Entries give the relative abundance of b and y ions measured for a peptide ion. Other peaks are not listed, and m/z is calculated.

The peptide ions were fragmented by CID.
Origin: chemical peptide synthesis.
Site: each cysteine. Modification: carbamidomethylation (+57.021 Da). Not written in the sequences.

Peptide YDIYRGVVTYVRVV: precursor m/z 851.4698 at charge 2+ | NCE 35
279.098 1 b2
373.256 1 y3
392.182 1 b3
418.255 1 y7^2
434.222 1 b7^2
472.324 1 y4
483.756 1 b8^2
534.280 1 b9^2
555.245 1 b4
574.351 1 y10^2
615.811 1 b10^2
635.388 2 y5
655.883 1 y11^2
665.346 1 b11^2
711.346 3 b5
712.425 100 y12^2
736.435 4 y6
743.396 20 b12^2
768.367 1 b6
769.938 1 y13^2
792.930 4 b13^2
835.504 4 y7
867.436 1 b7
934.572 1 y8
966.504 3 b8
991.594 11 y9
1067.552 2 b9
1147.695 1 y10
1230.615 2 b10
1329.684 2 b11
1485.785 1 b12

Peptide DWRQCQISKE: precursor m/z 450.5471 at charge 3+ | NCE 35
148.060 5 y1
182.097 1 y3^2
229.611 2 b3^2
238.639 2 y4^2
276.155 6 y2
293.640 11 b4^2
302.114 36 b2
363.187 49 y3
373.656 33 b5^2
382.684 26 y6^2
437.685 49 b6^2
446.713 1 y7^2
458.215 7 b3
476.271 59 y4
494.227 17 b7^2
524.764 100 y8^2
537.743 4 b8^2
586.273 12 b4
601.790 7 b9^2
604.330 19 y5
617.803 3 y9^2
746.304 4 b5
764.361 4 y6
874.362 5 b6
892.419 1 y7
987.447 2 b7
1074.479 2 b8

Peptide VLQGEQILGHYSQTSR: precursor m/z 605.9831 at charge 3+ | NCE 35
175.119 1 y1
213.160 7 b2
262.151 1 y2
341.218 6 b3
363.199 1 y3
371.180 1 y6^2
398.240 1 b4
439.709 1 y7^2
468.220 13 y8^2
491.257 2 y4
524.762 6 y9^2
527.282 1 b5
538.298 1 b10^2
578.289 2 y5
581.304 3 y10^2
645.333 3 y11^2
655.341 1 b6
663.346 1 b12^2
709.855 5 y12^2
727.375 2 b13^2
738.365 63 y13^2
741.353 1 y6
768.425 1 b7
777.899 1 b14^2
802.395 100 y14^2
858.937 5 y15^2
878.411 1 y7
881.509 4 b8
935.433 1 y8
938.531 1 b9
1048.517 1 y9
1075.589 1 b10
1289.660 1 y11

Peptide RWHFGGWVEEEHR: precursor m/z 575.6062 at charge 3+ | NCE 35
172.097 1 b2^2
175.119 8 y1
221.114 3 y3^2
312.178 25 y2
314.161 9 b4^2
342.672 11 b5^2
343.188 19 b2
350.156 9 y5^2
371.183 17 b6^2
399.691 17 y6^2
441.220 24 y3
464.222 75 b7^2
480.247 25 b3
513.756 45 b8^2
521.241 13 y8^2
549.752 14 y9^2
570.263 35 y4
578.278 1 b9^2
623.286 17 y10^2
627.315 14 b4
642.799 15 b10^2
684.336 10 b5
691.815 9 y11^2
699.306 100 y5
707.320 32 b11^2
741.358 25 b6
775.850 13 b12^2
784.855 4 y12^2
798.374 41 y6
927.437 21 b7
984.453 4 y7
1026.506 5 b8
1041.475 4 y8
1098.496 5 y9
1245.565 1 y10
1284.591 1 b10
1413.633 1 b11

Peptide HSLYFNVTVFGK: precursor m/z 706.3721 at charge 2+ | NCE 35
204.134 3 y2
225.098 24 b2
338.182 10 b3
351.203 32 y3
381.682 1 b6^2
431.216 1 b7^2
450.271 10 y4
456.253 1 y8^2
481.740 2 b8^2
501.246 14 b4
531.274 1 b9^2
537.785 2 y9^2
551.319 21 y5
594.327 1 y10^2
604.809 1 b10^2
633.319 2 b11^2
637.843 1 y11^2
648.314 10 b5
650.387 9 y6
762.357 6 b6
764.430 20 y7
861.425 15 b7
911.499 55 y8
962.473 9 b8
1061.542 31 b9
1074.562 74 y9
1187.646 100 y10
1208.610 19 b10
1265.631 10 b11
1274.678 62 y11